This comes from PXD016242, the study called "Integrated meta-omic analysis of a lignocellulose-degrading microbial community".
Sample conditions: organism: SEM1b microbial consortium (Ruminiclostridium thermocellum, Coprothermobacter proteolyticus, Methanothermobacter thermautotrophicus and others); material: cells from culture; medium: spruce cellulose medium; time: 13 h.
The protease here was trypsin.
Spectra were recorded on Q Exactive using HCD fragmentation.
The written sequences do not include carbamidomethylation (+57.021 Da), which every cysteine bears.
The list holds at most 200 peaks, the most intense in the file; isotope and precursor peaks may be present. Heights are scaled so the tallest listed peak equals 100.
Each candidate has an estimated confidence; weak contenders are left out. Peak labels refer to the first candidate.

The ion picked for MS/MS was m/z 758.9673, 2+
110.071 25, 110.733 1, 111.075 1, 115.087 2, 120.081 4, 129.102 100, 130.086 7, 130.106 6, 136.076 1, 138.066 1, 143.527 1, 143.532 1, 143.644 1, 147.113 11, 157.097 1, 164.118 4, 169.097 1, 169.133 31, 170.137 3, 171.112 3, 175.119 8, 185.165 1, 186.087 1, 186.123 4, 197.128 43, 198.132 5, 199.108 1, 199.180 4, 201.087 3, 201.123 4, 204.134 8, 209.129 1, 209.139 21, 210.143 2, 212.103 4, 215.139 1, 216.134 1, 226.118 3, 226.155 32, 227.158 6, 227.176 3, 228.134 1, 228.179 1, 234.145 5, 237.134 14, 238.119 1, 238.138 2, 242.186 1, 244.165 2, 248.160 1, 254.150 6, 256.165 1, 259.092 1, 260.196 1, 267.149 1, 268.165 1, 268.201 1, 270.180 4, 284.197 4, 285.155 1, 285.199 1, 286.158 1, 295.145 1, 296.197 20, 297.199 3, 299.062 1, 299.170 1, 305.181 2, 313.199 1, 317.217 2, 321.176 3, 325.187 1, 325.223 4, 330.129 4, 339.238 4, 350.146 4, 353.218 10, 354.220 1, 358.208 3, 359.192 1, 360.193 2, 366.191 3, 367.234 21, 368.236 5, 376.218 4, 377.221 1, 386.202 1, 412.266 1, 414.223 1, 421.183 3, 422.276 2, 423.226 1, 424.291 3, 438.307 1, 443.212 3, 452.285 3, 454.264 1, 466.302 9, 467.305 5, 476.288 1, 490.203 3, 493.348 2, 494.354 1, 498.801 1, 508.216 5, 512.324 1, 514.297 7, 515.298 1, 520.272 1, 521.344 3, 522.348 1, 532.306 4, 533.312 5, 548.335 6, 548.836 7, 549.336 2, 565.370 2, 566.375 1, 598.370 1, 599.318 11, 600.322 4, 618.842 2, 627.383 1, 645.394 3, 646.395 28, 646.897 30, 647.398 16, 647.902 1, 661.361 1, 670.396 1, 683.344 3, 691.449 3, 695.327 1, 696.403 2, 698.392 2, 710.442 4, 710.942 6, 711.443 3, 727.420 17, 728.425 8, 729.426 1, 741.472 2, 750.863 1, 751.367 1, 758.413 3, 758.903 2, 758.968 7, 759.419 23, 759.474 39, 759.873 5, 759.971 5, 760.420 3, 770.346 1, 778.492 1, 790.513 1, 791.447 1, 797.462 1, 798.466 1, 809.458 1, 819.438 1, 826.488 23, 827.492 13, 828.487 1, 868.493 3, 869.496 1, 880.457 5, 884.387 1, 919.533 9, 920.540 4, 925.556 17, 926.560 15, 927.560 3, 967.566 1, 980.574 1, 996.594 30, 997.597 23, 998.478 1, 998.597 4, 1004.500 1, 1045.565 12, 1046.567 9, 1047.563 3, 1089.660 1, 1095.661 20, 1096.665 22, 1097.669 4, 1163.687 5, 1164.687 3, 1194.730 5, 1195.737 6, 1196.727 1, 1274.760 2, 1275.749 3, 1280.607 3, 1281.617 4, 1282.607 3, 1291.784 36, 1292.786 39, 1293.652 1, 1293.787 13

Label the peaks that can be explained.
147.113  y1
204.134  y2
514.297  y5
670.396  y6
727.420  y7
826.488  y8
925.556  y9
996.594  y10
498.801  y10++
1095.661  y11
548.335  y11++
1194.730  y12
1291.784  y13
646.395  y13++
710.442  y14++
226.155  b2
422.276  b4
521.344  b5
691.449  b7
790.513  b8
129.102  y1-H2O
130.086  y1-NH3
186.123  y2-H2O
809.458  y8-NH3
1274.760  y13-NH3
209.129  b2-NH3
493.348  a5
758.968  precursor++
256.165  internal VVG
270.180  internal VVA
296.197  internal PVV
313.199  internal VGR
325.223  internal KPV
367.234  internal PVVA
412.266  internal VVGR
424.291  internal KPVV
466.302  internal PVVAV
565.370  internal PVVAVV
130.106  y1-H2O 13C
227.158  b2 13C
297.199  internal PVV 13C
368.236  internal PVVA 13C
467.305  internal PVVAV 13C
494.354  a5 13C
515.298  y5 13C
522.348  b5 13C
548.836  y11++ 13C
549.336  y11++ 13C2
566.375  internal PVVAVV 13C
646.897  y13++ 13C
647.398  y13++ 13C2
647.902  y13++ 13C3
710.942  y14++ 13C
711.443  y14++ 13C2
728.425  y7 13C
729.426  y7 13C2
827.492  y8 13C
926.560  y9 13C
927.560  y9 13C2
997.597  y10 13C
998.597  y10 13C2
1096.665  y11 13C
1097.669  y11 13C2
1195.737  y12 13C
1292.786  y13 13C
1293.787  y13 13C2

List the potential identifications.
PKPVVAVVGRPNVGK
Conf.: 0.99

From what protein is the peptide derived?
GTPase Der (der, A3DE77, Acetivibrio thermocellus), residues 2 to 16.

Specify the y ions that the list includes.
y1, y2, y5, y6, y7, y8, y9, y10, y11, y12, y13 and y14.